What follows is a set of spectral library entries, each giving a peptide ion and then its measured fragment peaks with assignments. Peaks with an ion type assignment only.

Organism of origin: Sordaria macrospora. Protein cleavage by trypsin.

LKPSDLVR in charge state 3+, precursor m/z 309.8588
(70.066; 37) "Imm-P"
(72.081; 10) "Imm-V"
(84.081; 45) "Imm-K-NH3"
(86.097; 100) "Imm-L/I"
(101.108; 2) "Imm-K"
(157.098; 3) "int. PS-CO"
(175.119; 35) "y1"
(185.092; 4) "int. PS"
(226.156; 1) "int. KP"
(242.185; 7) "b2"
(257.161; 6) "y2-NH3"
(274.187; 65) "y2"
(282.109; 9) "int. PSD-H2O"
(300.118; 24) "int. PSD"
(343.695; 4) "y6++"
(387.270; 33) "y3"
(398.737; 4) "y7-H2O++"
(399.230; 2) "y7-NH3++"
(407.743; 7) "y7++"
(428.212; 6) "int. KPSD"
(502.298; 10) "y4"
(541.296; 6) "b5"
(571.319; 5) "y5-H2O"
(589.329; 18) "y5"
(668.369; 6) "y6-H2O"
(686.384; 29) "y6"
Probability correct: 0.99